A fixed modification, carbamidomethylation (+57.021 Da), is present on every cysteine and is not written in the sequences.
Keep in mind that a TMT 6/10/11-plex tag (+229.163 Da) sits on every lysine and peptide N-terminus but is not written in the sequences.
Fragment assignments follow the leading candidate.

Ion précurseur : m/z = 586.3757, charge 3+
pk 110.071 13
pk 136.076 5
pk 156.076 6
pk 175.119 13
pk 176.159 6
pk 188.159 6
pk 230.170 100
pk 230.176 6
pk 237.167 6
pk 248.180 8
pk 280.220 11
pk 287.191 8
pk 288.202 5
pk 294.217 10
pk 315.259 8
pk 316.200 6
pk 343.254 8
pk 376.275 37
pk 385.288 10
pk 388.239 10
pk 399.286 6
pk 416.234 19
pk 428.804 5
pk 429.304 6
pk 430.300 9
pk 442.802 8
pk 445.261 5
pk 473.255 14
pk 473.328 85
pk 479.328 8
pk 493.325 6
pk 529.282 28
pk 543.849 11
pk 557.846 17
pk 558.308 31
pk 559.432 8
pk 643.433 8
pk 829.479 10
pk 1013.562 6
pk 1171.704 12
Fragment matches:
y(1) +K: 376.28
y(2) +P: 473.33
y(2)++: 237.17
y(4) +GI: 643.43
b(1)++ +K: 294.22
b(3)++ +PL: 399.29
b(4)++ +S: 442.80
b(5)++ +T: 493.33
b(6)++ +E: 557.85
b(7) +G: 1171.70
a(1): 559.43
whole tag: 230.17
Call: KPLSTEGIPK [0.99]
Modified residues: only the fixed ones
Molecular formula: C72[13C]12H144N15[15N]3O21
Calculated monoisotopic mass: 1756.1067 Da
Share of listed intensity explained: 52%
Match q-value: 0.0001
Protein match: Coagulation factor XIII A chain (F13A1, A0A8D0SF31)
Location: 508-517
Order not fixed by the main ion series: P2-L3

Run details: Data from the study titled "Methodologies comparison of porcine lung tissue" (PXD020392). Sample from Sus scrofa domesticus. Sample details: material: lung tissue; tmt mix: control and hydrogen sulfide inhalation lung samples; fraction: fraction 4. Peptides were produced with trypsin as the protease. The spectra come from Orbitrap Fusion Lumos, and fragmentation was by HCD.